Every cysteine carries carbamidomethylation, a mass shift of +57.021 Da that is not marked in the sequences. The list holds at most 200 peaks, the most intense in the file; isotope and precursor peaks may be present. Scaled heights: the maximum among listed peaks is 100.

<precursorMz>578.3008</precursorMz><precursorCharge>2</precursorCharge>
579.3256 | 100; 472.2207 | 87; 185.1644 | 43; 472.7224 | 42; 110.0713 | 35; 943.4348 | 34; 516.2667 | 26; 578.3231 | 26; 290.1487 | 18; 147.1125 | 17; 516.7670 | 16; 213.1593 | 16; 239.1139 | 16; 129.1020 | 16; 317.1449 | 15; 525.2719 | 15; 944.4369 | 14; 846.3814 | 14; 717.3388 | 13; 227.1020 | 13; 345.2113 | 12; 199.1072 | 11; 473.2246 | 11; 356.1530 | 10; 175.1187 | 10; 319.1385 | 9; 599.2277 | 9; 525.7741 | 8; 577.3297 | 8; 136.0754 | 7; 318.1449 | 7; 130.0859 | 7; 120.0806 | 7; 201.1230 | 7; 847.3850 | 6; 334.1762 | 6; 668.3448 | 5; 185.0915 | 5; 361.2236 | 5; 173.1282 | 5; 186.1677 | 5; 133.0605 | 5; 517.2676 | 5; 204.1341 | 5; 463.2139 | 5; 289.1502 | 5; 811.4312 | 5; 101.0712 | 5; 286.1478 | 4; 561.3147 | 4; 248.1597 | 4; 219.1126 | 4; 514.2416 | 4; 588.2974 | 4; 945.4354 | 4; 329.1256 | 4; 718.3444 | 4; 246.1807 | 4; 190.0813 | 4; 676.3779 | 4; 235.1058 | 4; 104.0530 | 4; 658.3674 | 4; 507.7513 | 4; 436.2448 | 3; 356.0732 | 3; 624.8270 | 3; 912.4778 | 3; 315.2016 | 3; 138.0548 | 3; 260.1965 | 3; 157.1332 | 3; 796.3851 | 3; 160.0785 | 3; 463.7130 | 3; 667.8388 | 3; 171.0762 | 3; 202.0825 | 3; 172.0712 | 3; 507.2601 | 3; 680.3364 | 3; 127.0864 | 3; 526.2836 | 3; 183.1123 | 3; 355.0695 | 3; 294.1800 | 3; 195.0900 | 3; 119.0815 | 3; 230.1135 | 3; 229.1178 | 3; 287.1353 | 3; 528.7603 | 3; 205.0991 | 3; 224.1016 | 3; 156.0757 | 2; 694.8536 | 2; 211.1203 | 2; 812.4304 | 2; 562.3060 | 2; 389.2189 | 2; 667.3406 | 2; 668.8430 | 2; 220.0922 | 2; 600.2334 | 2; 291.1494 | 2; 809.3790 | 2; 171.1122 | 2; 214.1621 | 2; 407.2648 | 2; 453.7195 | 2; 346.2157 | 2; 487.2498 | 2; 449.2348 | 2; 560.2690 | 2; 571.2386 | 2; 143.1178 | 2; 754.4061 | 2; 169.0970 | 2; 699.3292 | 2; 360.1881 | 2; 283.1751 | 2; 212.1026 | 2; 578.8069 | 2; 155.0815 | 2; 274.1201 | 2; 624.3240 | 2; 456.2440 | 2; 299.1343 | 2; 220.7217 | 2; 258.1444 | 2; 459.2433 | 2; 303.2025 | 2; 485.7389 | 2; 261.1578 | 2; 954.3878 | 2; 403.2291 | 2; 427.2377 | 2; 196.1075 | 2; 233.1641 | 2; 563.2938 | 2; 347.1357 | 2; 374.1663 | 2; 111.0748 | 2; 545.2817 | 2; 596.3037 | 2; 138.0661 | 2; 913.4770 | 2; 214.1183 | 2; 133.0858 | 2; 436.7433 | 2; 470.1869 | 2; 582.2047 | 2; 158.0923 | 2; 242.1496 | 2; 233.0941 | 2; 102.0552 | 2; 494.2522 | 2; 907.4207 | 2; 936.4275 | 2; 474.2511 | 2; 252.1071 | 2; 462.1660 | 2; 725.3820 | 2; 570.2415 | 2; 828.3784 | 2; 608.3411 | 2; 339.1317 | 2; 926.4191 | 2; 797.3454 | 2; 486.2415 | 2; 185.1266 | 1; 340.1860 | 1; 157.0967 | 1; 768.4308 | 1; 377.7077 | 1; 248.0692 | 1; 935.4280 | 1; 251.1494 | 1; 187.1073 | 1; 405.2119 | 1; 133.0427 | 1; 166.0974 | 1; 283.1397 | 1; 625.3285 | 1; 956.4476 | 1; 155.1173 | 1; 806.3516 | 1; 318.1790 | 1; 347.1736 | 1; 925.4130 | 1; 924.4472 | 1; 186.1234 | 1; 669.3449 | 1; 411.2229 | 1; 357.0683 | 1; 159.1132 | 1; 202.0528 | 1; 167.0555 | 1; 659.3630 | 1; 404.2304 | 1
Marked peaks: 102.0552 (E immonium), 129.1020 (y1-18), 130.0859 (y1-17), 147.1125 (y1), 185.1644 (a2), 186.1677 (a2 M+1), 213.1593 (b2), 214.1621 (b2 M+1), 248.1597 (y2), 340.1860 (int LPE), 345.2113 (y3), 346.2157 (y3 M+1), 456.2440 (y4-18), 463.2139 (y8-18^2), 463.7130 (y8-18^2 M+1), 470.1869 (int PEEN), 472.2207 (y8^2), 472.7224 (y8^2 M+1), 473.2246 (y8^2 M+2), 474.2511 (y4), 528.7603 (y9^2), 588.2974 (y5), 599.2277 (int PEENE), 600.2334 (int PEENE M+1), 699.3292 (y6-18), 717.3388 (y6), 718.3444 (y6 M+1), 828.3784 (y7-18), 846.3814 (y7), 847.3850 (y7 M+1), 943.4348 (y8), 944.4369 (y8 M+1), 945.4354 (y8 M+2)
Shortlist:
- VLPEENEPTK (0.99)
Modifications: none; Chemical formula: C50H82N12O19; Theoretical neutral mass: 1154.5819 Da; Matched intensity: 35%; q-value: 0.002; Precursor neutral mass: 1154.587 Da; Order not shown by the fragments: none

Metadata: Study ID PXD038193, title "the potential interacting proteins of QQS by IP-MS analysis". Sample origin: Arabidopsis thaliana. Sample conditions: material: anthers; time: flower stage 12-15; genotype: QQS overexpression (35S:QQS-Flag); extract: anti-FLAG immunoprecipitation. Digested with trypsin. The peptide ions were fragmented by HCD; the mass spectrometer was LTQ.